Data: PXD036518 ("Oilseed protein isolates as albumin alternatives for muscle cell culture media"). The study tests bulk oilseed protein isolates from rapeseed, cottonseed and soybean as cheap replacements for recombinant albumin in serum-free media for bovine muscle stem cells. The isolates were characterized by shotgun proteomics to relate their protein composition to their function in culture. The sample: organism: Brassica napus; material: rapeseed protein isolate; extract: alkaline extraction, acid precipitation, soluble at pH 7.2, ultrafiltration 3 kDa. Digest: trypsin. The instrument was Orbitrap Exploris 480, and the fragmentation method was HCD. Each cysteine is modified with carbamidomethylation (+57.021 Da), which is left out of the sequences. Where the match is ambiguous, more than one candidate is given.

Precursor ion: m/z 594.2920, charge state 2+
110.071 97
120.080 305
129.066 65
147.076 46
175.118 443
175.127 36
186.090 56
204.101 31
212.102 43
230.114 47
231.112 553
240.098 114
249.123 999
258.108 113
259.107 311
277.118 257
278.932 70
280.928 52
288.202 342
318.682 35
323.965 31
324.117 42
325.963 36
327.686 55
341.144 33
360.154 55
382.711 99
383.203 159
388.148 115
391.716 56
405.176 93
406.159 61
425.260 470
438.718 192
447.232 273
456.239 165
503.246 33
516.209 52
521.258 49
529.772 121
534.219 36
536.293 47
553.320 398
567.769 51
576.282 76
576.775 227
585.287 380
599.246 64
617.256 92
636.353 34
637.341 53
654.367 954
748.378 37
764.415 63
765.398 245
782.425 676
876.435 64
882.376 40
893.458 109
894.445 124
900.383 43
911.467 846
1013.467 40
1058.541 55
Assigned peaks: {"imm H": 110.071, "imm F": 120.080, "y(1)": 175.118, "int QT-H2O": 212.102, "int QT": 230.114, "int EQ-H2O": 240.098, "a(2)": 249.123, "int EQ": 258.108, "b(2)-H2O": 259.107, "b(2)": 277.118, "y(2)": 288.202, "y(5)-H2O²⁺": 318.682, "y(5)²⁺": 327.686, "y(6)-H2O²⁺": 382.711, "y(6)-NH3²⁺": 383.203, "b(3)-H2O": 388.148, "y(6)²⁺": 391.716, "int FEQ": 405.176, "b(3)": 406.159, "y(3)": 425.260, "y(7)-H2O²⁺": 447.232, "y(7)²⁺": 456.239, "b(4)-H2O": 516.209, "y(8)-NH3²⁺": 521.258, "y(8)²⁺": 529.772, "b(4)": 534.219, "y(4)-NH3": 536.293, "y(4)": 553.320, "precursor-H2O²⁺": 585.287, "b(5)-H2O": 617.256, "y(5)-H2O": 636.353, "y(5)-NH3": 637.341, "y(5)": 654.367, "y(6)-H2O": 764.415, "y(6)-NH3": 765.398, "y(6)": 782.425, "b(7)-H2O": 882.376, "y(7)-H2O": 893.458, "y(7)-NH3": 894.445, "b(7)": 900.383, "y(7)": 911.467, "b(8)": 1013.467, "y(8)": 1058.541}
Interpretation: EFEQTQHLR
Confidence in the match: 0.99
PTMs: none
Formula: C51H78N16O17
Monoisotopic mass: 1186.5731 Da
Mass error: -3.1 ppm
Explained intensity: 83%
Bonds covered: 8 of 8
Measured neutral mass: 1186.569 Da
Stretches of unproven order: none